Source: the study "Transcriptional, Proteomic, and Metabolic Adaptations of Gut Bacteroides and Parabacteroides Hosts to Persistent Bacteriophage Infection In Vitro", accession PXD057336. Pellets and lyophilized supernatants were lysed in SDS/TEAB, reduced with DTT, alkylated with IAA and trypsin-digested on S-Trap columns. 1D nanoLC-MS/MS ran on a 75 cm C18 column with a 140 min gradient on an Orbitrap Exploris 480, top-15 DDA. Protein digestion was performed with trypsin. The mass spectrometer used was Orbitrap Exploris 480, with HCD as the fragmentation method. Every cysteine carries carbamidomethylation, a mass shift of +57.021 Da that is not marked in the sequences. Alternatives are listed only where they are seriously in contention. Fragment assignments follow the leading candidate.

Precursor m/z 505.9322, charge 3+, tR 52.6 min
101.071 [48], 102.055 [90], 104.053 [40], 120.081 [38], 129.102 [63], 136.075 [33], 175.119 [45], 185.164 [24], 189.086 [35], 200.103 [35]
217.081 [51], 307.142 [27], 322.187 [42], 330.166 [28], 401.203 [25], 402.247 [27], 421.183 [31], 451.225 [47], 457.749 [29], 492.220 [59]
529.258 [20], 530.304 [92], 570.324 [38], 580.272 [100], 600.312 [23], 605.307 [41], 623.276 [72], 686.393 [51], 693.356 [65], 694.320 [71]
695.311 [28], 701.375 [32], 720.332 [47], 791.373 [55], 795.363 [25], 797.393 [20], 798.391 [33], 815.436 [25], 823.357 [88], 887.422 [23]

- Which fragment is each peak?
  [(101.071, "a2"), (102.055, "immonium E"), (104.053, "immonium M"), (175.119, "y1"), (402.247, "y3"), (530.304, "y4"), (570.324, "b6"), (686.393, "y6"), (815.436, "y7"), (887.422, "b9")]

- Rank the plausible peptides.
  AGDKVVMEGVQNLR (confidence 90%)
Probably mixed in: SELAQAQADLANCK (3+, m/z 506.91): b2 217.081, y2 307.142, b3 330.166, b4 401.203, y3 421.183, y4 492.220, b5 529.258, y5 605.307, y6 720.332, y7 791.373